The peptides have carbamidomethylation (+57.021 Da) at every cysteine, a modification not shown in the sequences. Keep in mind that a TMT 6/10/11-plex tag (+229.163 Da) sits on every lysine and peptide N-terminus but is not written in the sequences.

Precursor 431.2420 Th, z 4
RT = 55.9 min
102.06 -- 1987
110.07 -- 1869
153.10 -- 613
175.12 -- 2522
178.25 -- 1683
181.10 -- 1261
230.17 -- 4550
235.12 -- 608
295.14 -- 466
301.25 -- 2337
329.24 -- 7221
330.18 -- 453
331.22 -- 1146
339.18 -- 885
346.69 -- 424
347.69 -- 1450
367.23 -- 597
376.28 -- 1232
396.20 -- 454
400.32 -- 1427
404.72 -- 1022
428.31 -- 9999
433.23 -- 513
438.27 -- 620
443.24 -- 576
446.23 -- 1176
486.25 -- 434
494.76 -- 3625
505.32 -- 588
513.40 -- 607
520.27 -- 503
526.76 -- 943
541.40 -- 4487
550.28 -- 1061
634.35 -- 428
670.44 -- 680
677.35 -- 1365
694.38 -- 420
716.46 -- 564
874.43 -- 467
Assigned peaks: {"175.12": "y1 +R", "331.22": "y2 +R", "694.38": "y5 +PHE", "347.69": "y5++", "404.72": "y6++ +N", "526.76": "y8++ +PM[Oxidation]", "329.24": "b1 +V", "428.31": "b2 +V", "541.40": "b3 +L", "670.44": "b4 +E", "443.24": "y3-NH3", "677.35": "y5-NH3", "339.18": "y5-NH3++", "396.20": "y6-NH3++", "494.76": "y8-CH4SO++", "301.25": "a1", "400.32": "a2", "513.40": "a3", "235.12": "PH internal", "520.27": "PHER internal", "102.06": "imm(E)", "110.07": "imm(H)", "230.17": "tag ion"}
Best match: VVLEPM[Oxidation]NPHERR, probability 99%
Modifications: oxidation on M6
Monoisotopic mass: 1720.9246 Da
Precursor error: +8.3 ppm
Matched intensity: 80%
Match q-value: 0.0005

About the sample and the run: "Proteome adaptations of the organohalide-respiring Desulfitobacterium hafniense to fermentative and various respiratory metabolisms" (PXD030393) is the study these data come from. The sample is from Desulfitobacterium hafniense DCB-2. Experimental condition: strain: DCB-2; material: cells; extract: OFF-Gel peptide fraction; fraction: 09. Enzymatic digestion was performed using trypsin. For these measurements the instrument was Orbitrap Fusion Lumos and fragmentation was done by HCD.